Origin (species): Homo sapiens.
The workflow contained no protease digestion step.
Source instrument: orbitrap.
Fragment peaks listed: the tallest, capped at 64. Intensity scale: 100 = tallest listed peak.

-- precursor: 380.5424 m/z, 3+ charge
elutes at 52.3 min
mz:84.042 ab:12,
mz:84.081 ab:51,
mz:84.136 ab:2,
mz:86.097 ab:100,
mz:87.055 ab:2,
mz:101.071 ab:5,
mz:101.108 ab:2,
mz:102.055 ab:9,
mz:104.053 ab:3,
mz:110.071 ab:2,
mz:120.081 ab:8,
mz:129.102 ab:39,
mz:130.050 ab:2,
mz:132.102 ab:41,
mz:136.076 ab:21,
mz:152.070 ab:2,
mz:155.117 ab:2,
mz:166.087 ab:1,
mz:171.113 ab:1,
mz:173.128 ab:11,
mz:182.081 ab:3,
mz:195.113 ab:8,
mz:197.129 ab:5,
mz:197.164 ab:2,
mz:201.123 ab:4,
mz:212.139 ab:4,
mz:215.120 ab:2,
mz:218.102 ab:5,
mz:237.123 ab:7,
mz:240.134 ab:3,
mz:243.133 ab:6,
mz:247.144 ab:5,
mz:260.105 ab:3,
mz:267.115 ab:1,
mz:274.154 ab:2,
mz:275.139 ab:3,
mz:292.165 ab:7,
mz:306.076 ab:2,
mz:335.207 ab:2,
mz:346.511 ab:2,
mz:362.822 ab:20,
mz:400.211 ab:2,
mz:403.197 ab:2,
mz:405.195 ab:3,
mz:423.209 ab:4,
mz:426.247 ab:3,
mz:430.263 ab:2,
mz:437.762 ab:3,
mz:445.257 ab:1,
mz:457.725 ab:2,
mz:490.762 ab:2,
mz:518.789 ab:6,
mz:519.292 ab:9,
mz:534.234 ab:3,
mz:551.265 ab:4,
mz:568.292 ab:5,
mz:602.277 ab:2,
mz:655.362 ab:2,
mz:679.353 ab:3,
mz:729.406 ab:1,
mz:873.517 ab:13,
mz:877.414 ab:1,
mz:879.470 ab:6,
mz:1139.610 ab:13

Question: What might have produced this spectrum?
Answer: KYMQKSLEL
Confidence: 99%
Other contenders: none in contention

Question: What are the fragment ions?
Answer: 132.10: y1, 292.17: b2, 423.21: b3, 551.27: b4, 679.35: b5, 879.47: b7, 243.13: y2-H2O, 274.15: b2-H2O, 275.14: b2-NH3, 405.20: b3-H2O, 534.23: b4-NH3, 101.11: a1, 1139.61: parent, 173.13: internal-SL-CO, 201.12: internal-SL, 260.11: internal-MQ, 84.08: Imm-K-NH3, 86.10: Imm-L/I, 101.07: Imm-Q, 102.06: Imm-E, 104.05: Imm-M, 136.08: Imm-Y

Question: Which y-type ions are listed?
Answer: y1.

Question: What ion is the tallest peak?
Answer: It is Imm-L/I at m/z 86.097: the immonium ion of leucine or isoleucine.

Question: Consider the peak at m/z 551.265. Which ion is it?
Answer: m/z 551.265 is labelled b4, which refers to the first 4 residues (KYMQ), charge 1+.